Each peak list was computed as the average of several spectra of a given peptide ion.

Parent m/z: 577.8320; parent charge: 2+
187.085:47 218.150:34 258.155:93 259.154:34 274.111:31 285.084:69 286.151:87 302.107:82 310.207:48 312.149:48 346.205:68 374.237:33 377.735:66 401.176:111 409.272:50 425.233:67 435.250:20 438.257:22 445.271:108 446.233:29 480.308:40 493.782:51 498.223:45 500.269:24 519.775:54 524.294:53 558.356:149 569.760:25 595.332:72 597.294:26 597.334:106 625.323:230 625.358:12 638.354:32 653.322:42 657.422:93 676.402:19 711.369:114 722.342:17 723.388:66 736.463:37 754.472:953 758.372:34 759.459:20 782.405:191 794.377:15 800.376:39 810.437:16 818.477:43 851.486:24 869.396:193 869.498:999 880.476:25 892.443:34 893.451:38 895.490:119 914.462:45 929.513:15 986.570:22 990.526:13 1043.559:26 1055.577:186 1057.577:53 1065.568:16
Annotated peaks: 218.150 y(2); 346.205 y(4); 445.271 y(5); 558.356 y(6); 657.422 y(7); 754.472 y(8); 377.735 y(8)++; 869.498 y(9); 435.250 y(9)++; 1055.577 y(10); 286.151 b(2); 401.176 b(3); 498.223 b(4); 597.294 b(5); 880.476 b(8); 851.486 y(9)-H2O; 519.775 y(10)-NH3++; 990.526 b(10)-H2O; 258.155 a(2); 274.111 internal-WD-CO; 302.107 internal-WD; 310.207 internal-PVL; 312.149 internal-DPV; 409.272 internal-PVLV; 425.233 internal-DPVL; 480.308 internal-PVLVA; 259.154 a(2) isotope
Best match: VWDPVLVAGAK (confidence 0.99)
PTMs: none | Molecular formula: C55H87N13O14 | Matched intensity: 64%

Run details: Origin (species): Zea mays. The fragmentation method was CID.